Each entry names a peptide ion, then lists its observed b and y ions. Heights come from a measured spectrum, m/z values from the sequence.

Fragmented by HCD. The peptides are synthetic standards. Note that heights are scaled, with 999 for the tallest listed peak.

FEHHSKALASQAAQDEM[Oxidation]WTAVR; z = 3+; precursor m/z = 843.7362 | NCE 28
175.119 461 y1
274.187 154 y2
345.224 346 y3
414.177 384 b3
446.272 384 y4
475.746 115 b8^2+
511.264 307 b9^2+
551.236 154 b4
554.780 154 b10^2+
618.810 346 b11^2+
632.352 346 y5
638.268 115 b5
654.328 845 b12^2+
689.847 538 b13^2+
753.876 269 b14^2+
779.387 307 y6
811.390 346 b15^2+
837.400 192 b7
908.429 500 y7
949.429 115 b17^2+
950.484 269 b8
1021.521 346 b9
1023.456 999 y8
1108.553 115 b10
1151.515 807 y9
1222.552 884 y10
1236.612 77 b11
1293.589 423 y11
1508.680 115 y13

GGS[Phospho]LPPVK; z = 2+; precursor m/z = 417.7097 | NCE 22
115.050 30 b2
147.113 110 y1
220.647 50 y4^2+
246.181 10 y2
282.049 70 b3
343.234 100 y3
360.688 30 y6^2+
389.199 30 y7^2+
440.287 999 y4
553.371 60 y5
720.369 70 y6
777.391 20 y7

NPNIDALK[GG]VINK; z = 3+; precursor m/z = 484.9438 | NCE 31
147.113 380 y1
212.103 280 b2
261.156 849 y2
326.146 70 b3
358.227 330 y5^2+
374.240 639 y3
414.769 170 y6^2+
439.230 130 b4
450.287 50 y7^2+
473.308 999 y4
554.257 120 b5
564.343 70 y9^2+
625.294 290 b6
669.891 160 y11^2+
715.446 569 y5
738.378 150 b7
828.530 90 y6
899.567 50 y7
1014.594 160 y8

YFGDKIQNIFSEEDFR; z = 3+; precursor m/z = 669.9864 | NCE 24
175.119 20 y1
311.139 350 b2
322.187 370 y2
368.160 20 b3
391.669 50 y6^2+
426.716 20 b7^2+
437.214 70 y3
465.204 150 y7^2+
483.187 30 b4
483.738 290 b8^2+
521.746 10 y8^2+
540.280 210 b9^2+
566.257 160 y4
611.282 20 b5
613.814 30 b10^2+
657.330 30 b11^2+
695.299 210 y5
724.366 40 b6
763.386 40 y12^2+
782.332 889 y6
786.372 10 b13^2+
820.899 40 y13^2+
849.410 989 y14^2+
852.425 90 b7
922.944 280 y15^2+
929.400 999 y7
966.468 390 b8
1042.484 50 y8
1079.552 160 b9
1156.527 50 y9
1226.620 20 b10
1284.585 40 y10
1397.670 10 y11

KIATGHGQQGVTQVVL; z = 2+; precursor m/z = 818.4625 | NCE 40
132.102 59 y1
231.170 250 y2
242.186 132 b2
313.223 118 b3
397.219 118 b8^2+
414.271 59 b4
461.249 250 b9^2+
471.293 73 b5
489.759 999 b10^2+
539.294 558 b11^2+
589.817 264 b12^2+
608.352 323 b6
653.847 176 b13^2+
665.373 147 b7
703.381 29 b14^2+
793.432 323 b8
921.490 191 b9
978.512 294 b10
1077.580 279 b11
1178.628 132 b12
1306.686 73 b13

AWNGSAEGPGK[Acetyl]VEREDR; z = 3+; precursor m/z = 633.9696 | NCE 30
175.119 60 y1
258.124 200 b2
290.146 30 y2
372.167 20 b3
429.188 10 b4
564.294 40 y9^2+
592.805 230 y10^2+
657.326 140 y11^2+
692.844 200 y12^2+
736.360 150 y13^2+
764.871 490 y14^2+
821.893 999 y15^2+

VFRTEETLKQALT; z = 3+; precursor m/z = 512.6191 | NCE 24
120.066 759 y1
233.150 50 y2
247.144 20 b2
317.171 10 b5^2+
381.693 40 b6^2+
403.245 40 b3
432.217 40 b7^2+
488.759 10 b8^2+
552.806 30 b9^2+
560.340 80 y5
616.835 110 b10^2+
633.336 60 b5
652.354 999 b11^2+
673.424 30 y6
708.896 549 b12^2+
718.891 70 y12^2+
762.378 100 b6
774.472 20 y7
863.426 80 b7
976.510 290 b8
1104.605 30 b9

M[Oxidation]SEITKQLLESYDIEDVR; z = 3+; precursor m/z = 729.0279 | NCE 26
175.119 70 y1
235.075 330 b2
274.187 470 y2
316.174 10 y5^2+
364.117 230 b3
389.214 130 y3
417.705 90 b7^2+
455.219 50 y7^2+
474.247 230 b8^2+
477.201 140 b4
498.735 20 y8^2+
518.257 380 y4
530.789 180 b9^2+
563.257 10 y9^2+
578.249 70 b5
595.310 210 b10^2+
631.341 410 y5
638.826 140 b11^2+
706.344 100 b6
720.358 90 b12^2+
746.368 999 y6
777.871 120 b13^2+
804.417 60 y13^2+
834.403 200 b7
854.941 200 y14^2+
909.431 440 y7
911.483 230 y15^2+
947.487 350 b8
976.005 130 y16^2+
996.463 749 y8
1019.521 70 y17^2+
1060.571 180 b9
1125.506 609 y9
1189.613 80 b10
1238.590 150 y10
1276.645 40 b11
1351.674 40 y11

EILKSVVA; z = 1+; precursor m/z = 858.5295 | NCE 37
189.123 40 y2
243.134 999 b2
356.218 170 b3
484.313 50 b4
503.319 140 y5
571.345 280 b5
670.413 50 b6

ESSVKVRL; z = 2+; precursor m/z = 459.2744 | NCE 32
132.102 10 y1
217.082 509 b2
258.187 50 y4^2+
288.203 80 y2
304.114 190 b3
307.721 40 y5^2+
351.237 420 y6^2+
387.271 250 y3
393.727 80 b7^2+
515.366 689 y4
614.435 300 y5
630.346 10 b6
701.467 999 y6

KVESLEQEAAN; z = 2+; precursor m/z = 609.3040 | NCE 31
133.061 999 y1
204.098 420 y2
228.171 30 b2
275.135 70 y3
343.690 20 b6^2+
357.213 120 b3
404.178 50 y4
407.719 70 b7^2+
444.245 30 b4
472.240 240 b8^2+
507.759 100 b9^2+
532.236 30 y5
543.277 10 b10^2+
557.329 150 b5
661.279 10 y6
686.372 210 b6
814.430 190 b7
943.473 340 b8
1014.510 410 b9
1085.547 350 b10